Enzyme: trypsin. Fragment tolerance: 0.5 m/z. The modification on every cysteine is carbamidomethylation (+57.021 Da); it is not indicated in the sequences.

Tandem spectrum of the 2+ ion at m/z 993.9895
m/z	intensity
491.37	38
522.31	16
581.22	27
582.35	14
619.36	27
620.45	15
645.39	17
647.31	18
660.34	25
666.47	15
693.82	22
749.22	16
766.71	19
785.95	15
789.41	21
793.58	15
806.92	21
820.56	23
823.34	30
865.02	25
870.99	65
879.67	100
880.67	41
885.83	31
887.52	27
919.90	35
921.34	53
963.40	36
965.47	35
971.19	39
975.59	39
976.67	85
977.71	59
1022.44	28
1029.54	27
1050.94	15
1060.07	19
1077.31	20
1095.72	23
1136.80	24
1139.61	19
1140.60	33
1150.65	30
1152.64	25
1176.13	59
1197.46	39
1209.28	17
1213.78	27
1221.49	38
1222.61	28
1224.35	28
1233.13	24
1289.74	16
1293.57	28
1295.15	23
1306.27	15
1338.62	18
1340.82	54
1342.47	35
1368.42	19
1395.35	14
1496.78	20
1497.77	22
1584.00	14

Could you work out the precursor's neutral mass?
Applying (m/z − 1.00728) × 2 yields 1985.964 Da.

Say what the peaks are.
491.37 [y5], 619.36 [y6 +Q], 965.47 [y9 +QAF], 1293.57 [y12 +EAQ], 647.31 [y12²⁺], 879.67 [y16²⁺], 581.22 [b4], 823.34 [b6 +LE], 1022.44 [b8 +AQ], 1150.65 [b9 +Q], 1221.49 [b10 +A], 1496.78 [b12 +FQ], 582.35 [b4 isotope], 1222.61 [b10 isotope], 1497.77 [b12 isotope]

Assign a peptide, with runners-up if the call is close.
{"[+43.0058]-WFGFLEAQQAFQSVGTK": 0.90}

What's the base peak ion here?
The peak at m/z 879.67 belongs to y16²⁺, i.e. the last 16 residues (FGFLEAQQAFQSVGTK), charge 2+.

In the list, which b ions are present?
b4, b6, b8, b9, b10 and b12.

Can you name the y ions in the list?
y5, y6, y9, y12 and y16.